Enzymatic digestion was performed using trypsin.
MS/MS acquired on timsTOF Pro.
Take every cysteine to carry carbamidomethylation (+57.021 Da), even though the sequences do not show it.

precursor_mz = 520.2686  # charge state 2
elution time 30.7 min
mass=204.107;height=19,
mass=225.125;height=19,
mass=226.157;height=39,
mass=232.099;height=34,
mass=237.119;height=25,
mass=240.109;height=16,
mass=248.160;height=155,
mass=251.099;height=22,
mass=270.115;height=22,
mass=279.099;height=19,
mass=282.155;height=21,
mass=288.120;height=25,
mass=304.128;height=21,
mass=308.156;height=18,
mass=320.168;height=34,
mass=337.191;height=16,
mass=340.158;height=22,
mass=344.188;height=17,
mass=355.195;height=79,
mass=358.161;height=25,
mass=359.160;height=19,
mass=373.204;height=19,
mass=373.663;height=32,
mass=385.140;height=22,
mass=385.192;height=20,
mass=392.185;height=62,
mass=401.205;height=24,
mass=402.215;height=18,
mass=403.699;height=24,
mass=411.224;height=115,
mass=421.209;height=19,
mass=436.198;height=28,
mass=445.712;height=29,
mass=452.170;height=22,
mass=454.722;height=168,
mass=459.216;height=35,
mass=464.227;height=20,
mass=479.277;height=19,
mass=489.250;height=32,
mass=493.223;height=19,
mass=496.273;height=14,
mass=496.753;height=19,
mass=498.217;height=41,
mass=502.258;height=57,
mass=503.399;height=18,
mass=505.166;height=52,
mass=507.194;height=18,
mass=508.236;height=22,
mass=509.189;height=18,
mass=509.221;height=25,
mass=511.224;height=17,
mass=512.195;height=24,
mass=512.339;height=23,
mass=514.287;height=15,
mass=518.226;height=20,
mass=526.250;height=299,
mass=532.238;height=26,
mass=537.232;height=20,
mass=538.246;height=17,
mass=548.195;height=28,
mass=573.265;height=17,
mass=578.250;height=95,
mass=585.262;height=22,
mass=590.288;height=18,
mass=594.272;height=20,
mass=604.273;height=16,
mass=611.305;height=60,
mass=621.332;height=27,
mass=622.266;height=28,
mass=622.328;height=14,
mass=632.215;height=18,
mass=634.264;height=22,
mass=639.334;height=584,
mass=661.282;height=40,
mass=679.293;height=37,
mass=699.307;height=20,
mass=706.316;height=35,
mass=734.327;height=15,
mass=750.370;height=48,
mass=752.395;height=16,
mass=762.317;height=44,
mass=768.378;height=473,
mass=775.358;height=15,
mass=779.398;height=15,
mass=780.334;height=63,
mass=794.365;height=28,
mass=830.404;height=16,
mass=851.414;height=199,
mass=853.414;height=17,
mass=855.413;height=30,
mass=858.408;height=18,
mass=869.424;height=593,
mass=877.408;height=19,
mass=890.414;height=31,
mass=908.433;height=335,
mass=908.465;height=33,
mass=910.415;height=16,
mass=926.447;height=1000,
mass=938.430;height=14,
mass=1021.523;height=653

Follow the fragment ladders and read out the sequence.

The precursor m/z of 520.2686 at charge 2+ translates to a neutral mass of 1038.523 Da.

The y-ion series, read from the C-terminus, with a start of 19.018 (water plus a proton):
y2 248.160: +229.142 = a gap that fits K + T (order open)
y3 411.224: +163.064 = Y
y4 526.250: +115.026 = D
y5 639.334: +113.084 = L/I
y6 768.378: +129.044 = E
y7 869.424: +101.046 = T
y8 926.447: +57.023 = G
MH+ exceeds the last y ion by 113.08, corresponding to L/I

b ladder from the N-terminus, baseline proton = 1.007:
b ion 401.205: +400.198 = a gap, not read here
b ion 514.287: +113.082 = L/I

That gives LGTELDY[229.142]; these steps do not settle the rest. Each L may be isoleucine.

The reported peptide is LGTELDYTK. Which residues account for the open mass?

Gap 229.142 -> TK (229.143)
The peptide's calculated mass is 1038.523 Da.

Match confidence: very high
Matched peaks: 248.160: y2, 279.099: internal DY, 288.120: internal GTE, 320.168: y5++, 358.161: internal ELD, 401.205: b4, 411.224: y3, 454.722: y8-H2O++, 496.273: b5-H2O, 508.236: y4-H2O, 509.221: y4-NH3, 514.287: b5, 526.250: y4, 611.305: b6-H2O, 639.334: y5, 750.370: y6-H2O, 768.378: y6, 851.414: y7-H2O, 869.424: y7, 908.433: y8-H2O, 926.447: y8